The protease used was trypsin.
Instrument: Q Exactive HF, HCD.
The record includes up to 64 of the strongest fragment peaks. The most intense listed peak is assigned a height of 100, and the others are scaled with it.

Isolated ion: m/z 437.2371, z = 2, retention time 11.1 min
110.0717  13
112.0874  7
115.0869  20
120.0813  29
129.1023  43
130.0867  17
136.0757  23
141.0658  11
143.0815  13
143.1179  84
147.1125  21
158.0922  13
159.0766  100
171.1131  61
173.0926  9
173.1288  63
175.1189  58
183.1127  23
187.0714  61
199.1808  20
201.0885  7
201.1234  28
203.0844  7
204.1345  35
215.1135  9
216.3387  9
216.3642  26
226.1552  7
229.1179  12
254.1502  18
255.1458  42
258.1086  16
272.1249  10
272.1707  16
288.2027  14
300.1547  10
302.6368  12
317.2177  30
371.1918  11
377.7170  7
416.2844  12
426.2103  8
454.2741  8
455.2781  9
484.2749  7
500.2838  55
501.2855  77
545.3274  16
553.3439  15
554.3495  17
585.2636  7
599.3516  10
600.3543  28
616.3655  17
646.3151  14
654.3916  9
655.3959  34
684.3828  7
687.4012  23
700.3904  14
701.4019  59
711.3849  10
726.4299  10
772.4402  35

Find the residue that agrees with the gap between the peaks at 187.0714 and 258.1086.
Here the gap is 71.0372, a match for alanine (A) with its residue mass of 71.0371.

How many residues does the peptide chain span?
9 residues long.

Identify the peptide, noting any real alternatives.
{"DAAAEVLGK": 0.99}

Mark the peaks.
y1-H2O+ = 129.10, y1-NH3+ = 130.09, y1+ = 147.11, a2+ = 159.08, b2+ = 187.07, y2+ = 204.13, b3+ = 258.11, AAE internal = 272.12, AEV internal = 300.15, y3+ = 317.22, AAEV internal = 371.19, y4+ = 416.28, y5+ = 545.33, y6+ = 616.37, y7+ = 687.40

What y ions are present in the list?
y1, y2, y3, y4, y5, y6 and y7.

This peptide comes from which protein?
Clp R domain-containing protein (LOC100844920, I1H7G8), residues 139 to 147.